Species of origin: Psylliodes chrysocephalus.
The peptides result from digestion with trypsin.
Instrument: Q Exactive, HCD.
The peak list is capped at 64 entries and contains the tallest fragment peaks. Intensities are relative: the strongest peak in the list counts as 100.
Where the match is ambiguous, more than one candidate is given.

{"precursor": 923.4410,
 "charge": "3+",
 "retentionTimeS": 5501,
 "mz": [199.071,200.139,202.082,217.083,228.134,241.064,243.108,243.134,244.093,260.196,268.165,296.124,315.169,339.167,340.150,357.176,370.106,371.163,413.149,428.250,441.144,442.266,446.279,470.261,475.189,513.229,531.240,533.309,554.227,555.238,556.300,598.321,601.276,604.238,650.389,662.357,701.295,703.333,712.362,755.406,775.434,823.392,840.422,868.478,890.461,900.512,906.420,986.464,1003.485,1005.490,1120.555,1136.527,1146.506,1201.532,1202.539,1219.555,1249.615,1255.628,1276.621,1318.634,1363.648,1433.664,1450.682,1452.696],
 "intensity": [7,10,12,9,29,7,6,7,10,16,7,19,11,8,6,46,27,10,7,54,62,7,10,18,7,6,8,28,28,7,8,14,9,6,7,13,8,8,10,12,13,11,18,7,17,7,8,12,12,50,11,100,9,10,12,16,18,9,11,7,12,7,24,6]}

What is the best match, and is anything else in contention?
LNEIQNQYSEVSNIMDDLESWLK, 99%

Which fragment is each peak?
int(SE-H2O)	199.071
a2+	200.139
int(SN)	202.082
int(SE)	217.083
b2+	228.134
int(QN)	243.108
int(EI)	243.134
int(NE)	244.093
y2+	260.196
int(SNI)	315.169
b3-H2O+	339.167
b3-NH3+	340.150
b3+	357.176
a4+	442.266
y3+	446.279
b4+	470.261
int(IMDD)	475.189
y4+	533.309
b5+	598.321
y5+	662.357
b6+	712.362
y6+	775.434
b7-NH3+	823.392
b7+	840.422
y7+	890.461
b8-NH3+	986.464
b8+	1003.485
y8+	1005.490
y9+	1136.527
b10-NH3+	1202.539
b10+	1219.555
y10+	1249.615
b11+	1318.634
y11+	1363.648
y12-NH3+	1433.664
y12+	1450.682

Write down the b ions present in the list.
b2, b3, b4, b5, b6, b7, b8, b10 and b11.

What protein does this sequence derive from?
KASH domain-containing protein (PSYICH_LOCUS12718, A0A9P0D983), residues 1773 to 1795.